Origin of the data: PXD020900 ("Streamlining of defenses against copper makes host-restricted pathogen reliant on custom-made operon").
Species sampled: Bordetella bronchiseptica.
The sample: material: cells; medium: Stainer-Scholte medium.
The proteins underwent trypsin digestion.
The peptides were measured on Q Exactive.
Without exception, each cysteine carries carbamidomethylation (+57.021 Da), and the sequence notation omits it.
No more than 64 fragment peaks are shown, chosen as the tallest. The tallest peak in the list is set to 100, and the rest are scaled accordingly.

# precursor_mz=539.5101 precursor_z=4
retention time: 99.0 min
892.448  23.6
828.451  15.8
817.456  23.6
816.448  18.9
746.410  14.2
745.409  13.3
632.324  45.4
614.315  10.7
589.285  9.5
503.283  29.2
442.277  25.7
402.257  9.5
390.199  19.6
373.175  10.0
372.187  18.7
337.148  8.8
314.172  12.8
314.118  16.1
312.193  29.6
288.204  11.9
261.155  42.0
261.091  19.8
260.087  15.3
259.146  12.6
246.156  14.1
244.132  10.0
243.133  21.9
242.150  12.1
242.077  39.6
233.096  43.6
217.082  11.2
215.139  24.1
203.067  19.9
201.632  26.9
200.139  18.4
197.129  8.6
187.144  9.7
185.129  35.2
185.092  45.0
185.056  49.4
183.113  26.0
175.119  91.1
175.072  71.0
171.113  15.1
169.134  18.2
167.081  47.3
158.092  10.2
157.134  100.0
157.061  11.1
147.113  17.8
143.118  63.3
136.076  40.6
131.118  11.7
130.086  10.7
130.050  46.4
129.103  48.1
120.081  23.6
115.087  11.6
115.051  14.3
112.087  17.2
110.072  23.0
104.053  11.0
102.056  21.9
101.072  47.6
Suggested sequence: DSGLQVQYRPYSEDDARR
Probability correct: 0.90
Mods: none
Elemental formula: C90H139N29O33
Calculated mass: 2154.0090 Da
Precursor mass error: +1.1 ppm
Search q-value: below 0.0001
From protein: 3-beta hydroxysteroid dehydrogenase/isomerase family protein (L490_4978, A0ABR4RIZ2)
Protein positions: 266-283
Taxon: Bordetella bronchiseptica
Neutral mass: 2154.011 Da
Matched peaks:
m/z 101.072: imm Q
m/z 102.056: imm E
m/z 112.087: imm R-NH3
m/z 136.076: imm Y
m/z 158.092: y1-NH3
m/z 175.072: a2
m/z 175.119: y1
m/z 185.056: b2-H2O
m/z 201.632: y3++
m/z 203.067: b2
m/z 242.077: b3-H2O
m/z 259.146: y4++
m/z 260.087: b3
m/z 373.175: b4
m/z 402.257: y3